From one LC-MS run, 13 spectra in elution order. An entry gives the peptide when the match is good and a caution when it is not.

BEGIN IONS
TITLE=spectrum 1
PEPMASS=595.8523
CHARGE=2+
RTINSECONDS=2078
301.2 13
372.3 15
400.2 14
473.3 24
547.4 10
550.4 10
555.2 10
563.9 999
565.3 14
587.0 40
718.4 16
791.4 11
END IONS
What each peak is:
473.3,y2
400.2,b2
718.4,b5
372.3,a2
587.0,precursor-H2O++
ID: [+229.1629]-AVM[+15.9949]GNPK[+229.1629] (0.90)
Calculated monoisotopic mass: 1189.6895 Da

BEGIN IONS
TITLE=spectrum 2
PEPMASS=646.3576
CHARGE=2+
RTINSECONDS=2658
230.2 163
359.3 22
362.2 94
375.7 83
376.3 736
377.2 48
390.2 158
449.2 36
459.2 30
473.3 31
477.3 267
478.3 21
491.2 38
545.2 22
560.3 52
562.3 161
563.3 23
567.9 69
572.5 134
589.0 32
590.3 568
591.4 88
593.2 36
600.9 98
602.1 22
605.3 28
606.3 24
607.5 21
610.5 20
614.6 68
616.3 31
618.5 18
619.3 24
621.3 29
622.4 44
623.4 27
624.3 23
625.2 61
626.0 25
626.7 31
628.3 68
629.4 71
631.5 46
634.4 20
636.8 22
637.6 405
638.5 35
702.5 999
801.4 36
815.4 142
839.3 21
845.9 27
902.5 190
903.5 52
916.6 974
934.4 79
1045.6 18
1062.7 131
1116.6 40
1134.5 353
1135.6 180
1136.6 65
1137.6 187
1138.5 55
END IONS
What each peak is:
376.3,y1
491.2,y2
605.3,y3
702.5,y4
815.4,y5
902.5,y6
390.2,b1
477.3,b2
590.3,b3
801.4,b5
916.6,b6
359.3,y1-NH3
473.3,y2-H2O
459.2,b2-H2O
362.2,a1
449.2,a2
562.3,a3
637.6,precursor-H2O++
377.2,y1 M+1
478.3,b2 M+1
591.4,b3 M+1
903.5,y6 M+1
ID: [+229.1629]-C[+57.0215]SLPNDK[+229.1629] (0.99)
Calculated monoisotopic mass: 1290.7008 Da

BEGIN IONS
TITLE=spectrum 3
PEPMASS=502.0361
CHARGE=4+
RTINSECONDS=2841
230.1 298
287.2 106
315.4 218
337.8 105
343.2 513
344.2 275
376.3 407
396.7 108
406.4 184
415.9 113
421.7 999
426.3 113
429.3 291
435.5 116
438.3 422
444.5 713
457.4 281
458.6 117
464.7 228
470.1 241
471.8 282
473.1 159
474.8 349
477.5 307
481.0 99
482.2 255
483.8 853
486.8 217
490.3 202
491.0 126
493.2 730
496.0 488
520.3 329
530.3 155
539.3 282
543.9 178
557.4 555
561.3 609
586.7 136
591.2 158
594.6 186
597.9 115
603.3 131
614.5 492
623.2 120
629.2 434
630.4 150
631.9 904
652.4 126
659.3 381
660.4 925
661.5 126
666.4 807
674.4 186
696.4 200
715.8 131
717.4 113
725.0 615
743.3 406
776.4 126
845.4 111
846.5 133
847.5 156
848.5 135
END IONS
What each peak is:
376.3,y1
561.3,y4
674.4,y5
337.8,y5++
406.4,y6++
474.8,y7++
603.3,y9++
631.9,y10++
421.7,y10+++
696.4,y11++
725.0,y12++
483.8,y12+++
343.2,b1
557.4,b3
614.5,b4
743.3,b5
597.9,b9++
666.4,b10++
429.3,y2-H2O
464.7,b7++ or y11+++
520.3,b8-H2O++ or b13+++
539.3,y8++ or b3-H2O
ID: [+229.1629]-LTIGEGQQ[+0.9840]HHLGGAK[+229.1629] (0.90); else [+229.1629]-LTIGEGQ[+0.9840]QHHLGGAK[+229.1629] (0.10)
Same sequence; the site is what is uncertain.
Calculated monoisotopic mass: 2004.1158 Da

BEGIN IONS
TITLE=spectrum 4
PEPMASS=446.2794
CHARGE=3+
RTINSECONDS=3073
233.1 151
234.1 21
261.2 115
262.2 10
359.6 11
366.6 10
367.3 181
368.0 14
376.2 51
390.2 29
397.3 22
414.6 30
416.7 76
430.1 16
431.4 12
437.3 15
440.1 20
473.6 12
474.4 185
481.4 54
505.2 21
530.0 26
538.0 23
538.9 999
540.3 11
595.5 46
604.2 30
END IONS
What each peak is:
376.2,y1
367.3,y2++
416.7,y3++
474.4,y4++
538.9,y5++
595.5,y6++
261.2,b2
390.2,b3
505.2,b4
604.2,b5
481.4,b6++
233.1,a2
ID: FLEDVK[+229.1629]K[+229.1629] (0.99)
Calculated monoisotopic mass: 1335.8168 Da

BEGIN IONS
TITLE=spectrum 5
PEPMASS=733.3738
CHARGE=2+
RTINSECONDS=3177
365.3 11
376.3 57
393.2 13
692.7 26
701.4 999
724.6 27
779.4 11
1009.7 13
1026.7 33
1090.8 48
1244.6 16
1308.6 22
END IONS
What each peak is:
376.3,y1
779.4,y5
393.2,b1
365.3,a1
724.6,precursor-H2O++
ID: [+229.1629]-YM[+15.9949]FSSNDK[+229.1629] (0.90)
Calculated monoisotopic mass: 1464.7325 Da

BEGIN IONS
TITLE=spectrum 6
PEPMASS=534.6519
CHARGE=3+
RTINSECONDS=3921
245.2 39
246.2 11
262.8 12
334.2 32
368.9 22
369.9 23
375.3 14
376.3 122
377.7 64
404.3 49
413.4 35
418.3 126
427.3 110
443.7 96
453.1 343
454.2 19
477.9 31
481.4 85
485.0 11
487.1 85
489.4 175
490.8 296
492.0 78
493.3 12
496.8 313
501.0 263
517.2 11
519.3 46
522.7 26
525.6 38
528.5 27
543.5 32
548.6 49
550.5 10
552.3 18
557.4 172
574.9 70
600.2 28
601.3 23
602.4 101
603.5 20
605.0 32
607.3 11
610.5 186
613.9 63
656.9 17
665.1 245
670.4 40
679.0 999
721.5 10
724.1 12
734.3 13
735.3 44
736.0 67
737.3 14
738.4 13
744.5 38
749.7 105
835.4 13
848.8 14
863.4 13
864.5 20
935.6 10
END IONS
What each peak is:
376.3,y1
489.4,y2
245.2,y2++
602.4,y3
749.7,y4
334.2,b4++
377.7,b5++
427.3,b6++
501.0,b7++
557.4,b8++
418.3,b6-H2O++
603.5,y3 M+1
ID: [+229.1629]-QGHN[+0.9840]SVFLIK[+229.1629] (0.85); else [+229.1629]-Q[+0.9840]GHNSVFLIK[+229.1629] (0.15)
Same sequence; the site is what is uncertain.
Calculated monoisotopic mass: 1600.9343 Da

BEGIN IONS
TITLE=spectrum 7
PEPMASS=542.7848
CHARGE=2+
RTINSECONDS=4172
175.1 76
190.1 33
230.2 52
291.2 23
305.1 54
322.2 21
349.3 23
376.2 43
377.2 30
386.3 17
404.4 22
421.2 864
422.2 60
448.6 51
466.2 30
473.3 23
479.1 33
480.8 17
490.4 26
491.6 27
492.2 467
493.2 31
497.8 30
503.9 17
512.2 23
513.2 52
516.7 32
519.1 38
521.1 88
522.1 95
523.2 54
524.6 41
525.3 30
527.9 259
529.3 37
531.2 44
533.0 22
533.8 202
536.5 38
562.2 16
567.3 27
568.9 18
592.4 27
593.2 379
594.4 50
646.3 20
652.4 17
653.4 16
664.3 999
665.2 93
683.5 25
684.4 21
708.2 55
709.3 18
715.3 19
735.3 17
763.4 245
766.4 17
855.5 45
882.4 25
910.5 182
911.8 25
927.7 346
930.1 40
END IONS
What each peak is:
175.1,y1
322.2,y2
421.2,y3
593.2,y5
708.2,y6
377.2,b1
492.2,b2
664.3,b4
763.4,b5
910.5,b6
531.2,b3-H2O
646.3,b4-H2O
349.3,a1
521.1,a3
882.4,a6
533.8,precursor-H2O++
422.2,y3 M+1
493.2,b2 M+1
594.4,y5 M+1
665.2,b4 M+1
709.3,y6 M+1
ID: [+229.1629]-FDGDVFR (0.99)
Calculated monoisotopic mass: 1083.5552 Da

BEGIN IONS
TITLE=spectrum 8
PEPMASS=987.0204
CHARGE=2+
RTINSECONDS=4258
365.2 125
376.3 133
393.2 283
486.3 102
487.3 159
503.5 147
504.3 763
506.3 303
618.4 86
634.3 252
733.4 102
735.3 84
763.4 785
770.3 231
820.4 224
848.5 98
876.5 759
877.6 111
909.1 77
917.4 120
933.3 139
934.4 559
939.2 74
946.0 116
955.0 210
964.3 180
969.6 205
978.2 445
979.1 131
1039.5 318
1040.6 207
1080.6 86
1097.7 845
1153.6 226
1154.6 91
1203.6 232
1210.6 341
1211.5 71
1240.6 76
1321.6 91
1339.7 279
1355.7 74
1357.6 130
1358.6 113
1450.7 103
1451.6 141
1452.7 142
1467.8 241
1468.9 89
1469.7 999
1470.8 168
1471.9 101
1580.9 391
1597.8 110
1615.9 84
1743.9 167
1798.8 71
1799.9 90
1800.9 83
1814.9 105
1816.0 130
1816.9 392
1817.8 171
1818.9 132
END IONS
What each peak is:
376.3,y1
504.3,y2
733.4,y4
820.4,y5
934.4,y6
1097.7,y7
1210.6,y8
1339.7,y9
1467.8,y10
1580.9,y11
393.2,b1
506.3,b2
634.3,b3
763.4,b4
876.5,b5
1039.5,b6
1153.6,b7
1240.6,b8
1469.7,b10
1597.8,b11
486.3,y2-H2O
487.3,y2-NH3
917.4,y6-NH3
1321.6,y9-H2O
1450.7,y10-NH3
1451.6,b10-H2O
1452.7,b10-NH3
365.2,a1
848.5,a5
978.2,precursor-H2O++
877.6,b5 M+1
1040.6,b6 M+1
1154.6,b7 M+1
1211.5,y8 M+1
1468.9,y10 M+1
1470.8,b10 M+1
ID: [+229.1629]-YLQEIYNSNN[+0.9840]QK[+229.1629] (0.60); else [+229.1629]-YLQEIYNSN[+0.9840]NQK[+229.1629] (0.40)
Same sequence; the site is what is uncertain.

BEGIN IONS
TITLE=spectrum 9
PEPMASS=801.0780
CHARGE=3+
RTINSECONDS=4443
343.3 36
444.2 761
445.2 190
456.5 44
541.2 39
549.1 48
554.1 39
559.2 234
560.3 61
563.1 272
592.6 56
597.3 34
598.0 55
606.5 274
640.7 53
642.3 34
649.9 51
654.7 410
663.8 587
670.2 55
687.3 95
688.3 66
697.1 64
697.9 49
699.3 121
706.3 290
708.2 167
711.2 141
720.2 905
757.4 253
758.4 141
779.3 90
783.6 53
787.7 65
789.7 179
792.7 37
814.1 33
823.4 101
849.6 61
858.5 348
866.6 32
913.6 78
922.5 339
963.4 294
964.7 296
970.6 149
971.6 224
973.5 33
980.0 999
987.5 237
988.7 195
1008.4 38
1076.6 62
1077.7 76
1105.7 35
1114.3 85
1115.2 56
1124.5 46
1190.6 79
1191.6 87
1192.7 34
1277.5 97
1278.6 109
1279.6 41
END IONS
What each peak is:
444.2,y4
559.2,y5
687.3,y6
963.4,y8
1076.6,y9
1190.6,y10
1277.5,y11
708.2,y12++
973.5,y17++
343.3,b1
642.3,b4
757.4,b5
858.5,b6
987.5,b7
1124.5,b8
563.1,b8++
606.5,b9++
663.8,b10++
720.2,b11++
1114.3,b18++
541.2,y5-H2O
670.2,y6-NH3
964.7,y17-H2O++
597.3,b9-H2O++
970.6,b15-H2O++
654.7,b10-H2O++ or b10-NH3++
699.3,y12-NH3++ or y12-H2O++
445.2,y4 M+1
560.3,y5 M+1
758.4,b5 M+1
ID: [+229.1629]-LISVDTEHSNIYLQN[+0.9840]GPDR (0.98)
Calculated monoisotopic mass: 2400.2124 Da

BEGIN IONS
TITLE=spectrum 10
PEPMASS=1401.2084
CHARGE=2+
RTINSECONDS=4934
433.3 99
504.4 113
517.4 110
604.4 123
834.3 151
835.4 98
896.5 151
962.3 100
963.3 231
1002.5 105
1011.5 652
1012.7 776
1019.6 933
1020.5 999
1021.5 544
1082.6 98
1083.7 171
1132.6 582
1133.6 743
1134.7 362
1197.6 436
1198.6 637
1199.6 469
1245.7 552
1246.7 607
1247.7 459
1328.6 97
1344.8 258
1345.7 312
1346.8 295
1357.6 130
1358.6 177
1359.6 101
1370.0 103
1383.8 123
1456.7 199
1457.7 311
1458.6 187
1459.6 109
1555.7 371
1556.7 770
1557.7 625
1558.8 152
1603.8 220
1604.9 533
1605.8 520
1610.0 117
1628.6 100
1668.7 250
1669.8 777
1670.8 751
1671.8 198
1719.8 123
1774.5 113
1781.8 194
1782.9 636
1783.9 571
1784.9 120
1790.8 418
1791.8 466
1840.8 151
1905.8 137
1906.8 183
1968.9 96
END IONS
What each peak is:
433.3,y2
504.4,y3
834.3,y6
1019.6,y9
1132.6,y10
1245.7,y11
1344.8,y12
1603.8,y14
517.4,b3
604.4,b4
896.5,b6
1011.5,b7
1082.6,b8
1197.6,b9
1357.6,b10
1456.7,b11
1555.7,b12
1668.7,b13
1781.8,b14
1002.5,y9-NH3
835.4,y6 M+1
ID: [+229.1629]-SSLSYEDADC[+57.0215]VVIIGGASNEAGK[+229.1629] isolated at M+1 (0.90); else [+229.1629]-SSLSYEDADC[+57.0215]VVIIGGASN[+0.9840]EAGK[+229.1629] (0.05)
The 1 Da shift has two readings: isotope or deamidation.
Calculated monoisotopic mass: 2799.4002 Da

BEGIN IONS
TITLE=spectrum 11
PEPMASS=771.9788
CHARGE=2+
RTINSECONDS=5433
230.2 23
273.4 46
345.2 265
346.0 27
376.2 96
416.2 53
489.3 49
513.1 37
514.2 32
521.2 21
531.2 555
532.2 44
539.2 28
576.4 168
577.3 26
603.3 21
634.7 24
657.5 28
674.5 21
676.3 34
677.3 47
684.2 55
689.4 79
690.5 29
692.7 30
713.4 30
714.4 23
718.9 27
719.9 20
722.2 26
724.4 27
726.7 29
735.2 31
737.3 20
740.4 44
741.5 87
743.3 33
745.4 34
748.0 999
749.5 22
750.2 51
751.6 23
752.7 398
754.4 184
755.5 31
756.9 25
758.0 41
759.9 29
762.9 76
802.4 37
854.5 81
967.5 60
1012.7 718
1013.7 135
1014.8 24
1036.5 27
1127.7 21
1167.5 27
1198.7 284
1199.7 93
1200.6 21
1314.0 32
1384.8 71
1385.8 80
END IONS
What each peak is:
376.2,y1
489.3,y2
576.4,y3
689.4,y4
802.4,y5
1012.7,y7
1127.7,y8
1198.7,y9
345.2,b1
416.2,b2
531.2,b3
741.5,b5
854.5,b6
967.5,b7
1167.5,b9
513.1,b3-H2O
724.4,b5-NH3
1036.5,b8-H2O
713.4,a5
762.9,precursor-H2O++
532.2,b3 M+1
577.3,y3 M+1
690.5,y4 M+1
1013.7,y7 M+1
1199.7,y9 M+1
ID: [+229.1629]-N[+0.9840]ADPILISLK[+229.1629] (0.99)
Calculated monoisotopic mass: 1541.9434 Da

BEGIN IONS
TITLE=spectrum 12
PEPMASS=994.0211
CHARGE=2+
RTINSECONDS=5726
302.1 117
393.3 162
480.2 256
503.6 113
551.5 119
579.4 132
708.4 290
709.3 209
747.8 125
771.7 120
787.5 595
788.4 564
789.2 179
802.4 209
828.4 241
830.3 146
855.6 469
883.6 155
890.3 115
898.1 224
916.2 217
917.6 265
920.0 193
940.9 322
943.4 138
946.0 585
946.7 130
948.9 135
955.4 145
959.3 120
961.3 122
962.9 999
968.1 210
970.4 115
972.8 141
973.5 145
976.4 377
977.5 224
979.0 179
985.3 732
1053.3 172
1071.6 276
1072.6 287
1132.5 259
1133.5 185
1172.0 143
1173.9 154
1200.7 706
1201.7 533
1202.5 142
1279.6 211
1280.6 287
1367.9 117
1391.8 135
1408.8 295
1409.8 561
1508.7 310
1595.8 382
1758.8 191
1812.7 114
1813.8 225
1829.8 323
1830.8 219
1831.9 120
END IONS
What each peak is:
787.5,y7
1132.5,y10
1408.8,y12
393.3,b1
480.2,b2
579.4,b3
708.4,b4
855.6,b5
1071.6,b7
1200.7,b8
1391.8,y12-NH3
551.5,a3
1279.6,y11 or b9-H2O
985.3,precursor-H2O++
1133.5,y10 M+1
1201.7,b8 M+1
ID: [+229.1629]-YSVEFSEEPFGVIVR (0.99)
Calculated monoisotopic mass: 1986.0301 Da

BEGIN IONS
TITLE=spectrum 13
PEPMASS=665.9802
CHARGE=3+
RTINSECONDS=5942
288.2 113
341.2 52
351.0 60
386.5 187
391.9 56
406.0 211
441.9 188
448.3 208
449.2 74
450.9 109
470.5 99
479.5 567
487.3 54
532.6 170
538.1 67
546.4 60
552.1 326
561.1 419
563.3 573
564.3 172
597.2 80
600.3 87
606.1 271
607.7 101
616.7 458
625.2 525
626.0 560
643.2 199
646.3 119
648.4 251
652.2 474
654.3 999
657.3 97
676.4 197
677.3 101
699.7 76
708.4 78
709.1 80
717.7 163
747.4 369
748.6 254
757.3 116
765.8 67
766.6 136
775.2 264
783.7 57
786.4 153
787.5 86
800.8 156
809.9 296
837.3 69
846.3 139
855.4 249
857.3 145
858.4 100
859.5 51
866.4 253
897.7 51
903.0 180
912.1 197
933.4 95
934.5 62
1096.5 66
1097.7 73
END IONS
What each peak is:
288.2,y2
448.3,y3
563.3,y4
676.4,y5
747.4,y6
450.9,y7++
532.6,y8++
606.1,y9++
487.3,b2
600.3,b3
657.3,b4
786.4,b5
933.4,b6
1096.5,b7
625.2,b8++
717.7,b10++
775.2,b11++
546.4,y4-NH3
708.4,b10-H2O++
765.8,b11-H2O++
449.2,y3 M+1
564.3,y4 M+1
677.3,y5 M+1
787.5,b5 M+1
934.5,b6 M+1
ID: [+229.1629]-EQLGEFYEALDC[+57.0215]LR + an aluminium ion in place of three protons (+23.958 Da) (site open) (0.90)

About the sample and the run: The sample was sourced from Homo sapiens. Sample conditions: material: bronchoalveolar lavage fluid supernatant; mixed groups: active TB pretreatment and end of treatment in one TMT set; extract: albumin and IgG depleted, C18 StageTip fractionated peptides; fraction: fraction 4. Digestion was done with trypsin. Peptides were fragmented with CID and the spectra were recorded on Orbitrap Fusion Lumos. The fragment scans are low resolution (about ±0.5 m/z).